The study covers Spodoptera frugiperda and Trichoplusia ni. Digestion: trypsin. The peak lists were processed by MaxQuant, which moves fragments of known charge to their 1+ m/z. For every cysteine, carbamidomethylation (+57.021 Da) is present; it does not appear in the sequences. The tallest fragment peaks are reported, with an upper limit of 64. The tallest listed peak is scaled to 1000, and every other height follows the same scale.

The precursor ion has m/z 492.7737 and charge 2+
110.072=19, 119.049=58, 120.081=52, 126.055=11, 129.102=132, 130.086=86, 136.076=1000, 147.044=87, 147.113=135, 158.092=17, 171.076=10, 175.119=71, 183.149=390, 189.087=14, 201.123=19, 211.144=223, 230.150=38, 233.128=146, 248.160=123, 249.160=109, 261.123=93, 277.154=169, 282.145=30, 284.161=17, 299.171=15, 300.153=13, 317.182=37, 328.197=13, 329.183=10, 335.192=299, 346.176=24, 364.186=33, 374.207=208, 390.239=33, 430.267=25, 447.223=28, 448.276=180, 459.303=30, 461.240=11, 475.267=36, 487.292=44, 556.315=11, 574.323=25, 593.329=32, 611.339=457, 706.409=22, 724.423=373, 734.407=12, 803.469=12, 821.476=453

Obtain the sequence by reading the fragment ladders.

Since the precursor at m/z 492.7737 has charge 2+, its neutral mass is 983.533 Da.

y ions read from the C-terminal end; the starting point is water plus a proton (19.018):
y1 147.113: +128.095 = K
y2 248.160: +101.047 = T
y3 335.192: +87.032 = S
y4 448.276: +113.084 = L/I
y5 611.339: +163.063 = Y
y6 724.423: +113.084 = L/I
y7 821.476: +97.053 = P
Last y -> MH+ (whole peptide): 163.06 = Y

Series: b; read from: N-terminus; start: a proton (1.007):
b2 261.123: +260.116 = perhaps L/I + M(+15.99), or P + Y (order unknown)
b3 374.207: +113.084 = L/I

YPLYLSTK matches; calculated mass 983.533 Da. The ladders do not distinguish L from I.

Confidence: 0.99
Labelled peaks:
y1 147.113
y2 248.160
y3 335.192
y4 448.276
y5 611.339
y6 724.423
y7 821.476
b2 261.123
b3 374.207
y1-H2O 129.102
y1-NH3 130.086
y2-H2O 230.150
y3-H2O 317.182
y4-H2O 430.267
y5-H2O 593.329
y6-H2O 706.409
y7-H2O 803.469
a2 233.128
int(ST-H2O) 171.076
int(PL-CO) 183.149
int(ST) 189.087
int(LS) 201.123
int(PL) 211.144
int(LY-CO) 249.160
int(LY) 277.154
int(YLS-H2O) 346.176
int(YLS) 364.186
int(LYL) 390.239
int(PLYL) 487.292
int(PLYLS) 574.323
immonium Y 136.076